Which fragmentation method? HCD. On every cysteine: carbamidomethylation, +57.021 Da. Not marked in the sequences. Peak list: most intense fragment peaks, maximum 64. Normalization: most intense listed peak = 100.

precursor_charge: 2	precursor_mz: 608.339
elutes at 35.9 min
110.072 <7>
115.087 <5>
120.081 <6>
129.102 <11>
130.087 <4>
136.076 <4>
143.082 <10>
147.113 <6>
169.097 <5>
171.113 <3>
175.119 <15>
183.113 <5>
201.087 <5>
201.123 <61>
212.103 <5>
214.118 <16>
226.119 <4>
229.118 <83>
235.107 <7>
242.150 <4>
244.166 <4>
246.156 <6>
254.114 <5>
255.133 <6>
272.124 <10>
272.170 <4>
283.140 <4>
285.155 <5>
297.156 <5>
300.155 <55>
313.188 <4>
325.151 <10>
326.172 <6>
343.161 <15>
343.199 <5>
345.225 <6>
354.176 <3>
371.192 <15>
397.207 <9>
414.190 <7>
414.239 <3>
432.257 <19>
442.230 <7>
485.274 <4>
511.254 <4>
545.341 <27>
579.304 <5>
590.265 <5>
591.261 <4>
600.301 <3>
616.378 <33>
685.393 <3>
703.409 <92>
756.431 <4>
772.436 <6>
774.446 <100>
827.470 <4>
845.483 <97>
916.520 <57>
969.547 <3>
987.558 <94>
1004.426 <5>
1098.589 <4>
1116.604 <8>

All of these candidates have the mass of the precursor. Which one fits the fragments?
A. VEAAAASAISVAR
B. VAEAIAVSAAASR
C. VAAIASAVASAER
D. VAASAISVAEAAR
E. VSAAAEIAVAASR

VEAAAASAISVAR, choice A. The matched b and y ions number 17 for A, 7 for B, 4 for C, 5 for D and 2 for E.

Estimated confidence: 0.99
Interpreted peaks: 175.119 y1+ | 246.156 y2+ | 345.225 y3+ | 432.257 y4+ | 545.341 y5+ | 616.378 y6+ | 703.409 y7+ | 774.446 y8+ | 845.483 y9+ | 916.520 y10+ | 987.558 y11+ | 1116.604 y12+ | 229.118 b2+ | 300.155 b3+ | 371.192 b4+ | 442.230 b5+ | 600.301 b7+ | 685.393 y7-H2O+ | 343.199 y7-H2O++ | 756.431 y8-H2O+ | 827.470 y9-H2O+ | 969.547 y11-H2O+ | 485.274 y11-H2O++ | 1098.589 y12-H2O+ | 201.123 a2+ | 115.087 internal AA-CO | 143.082 internal AA | 171.113 internal VA | 201.087 internal EA | 214.118 internal AAA | 254.114 internal EAA-H2O | 272.124 internal EAA | 285.155 internal AAAA | 343.161 internal EAAA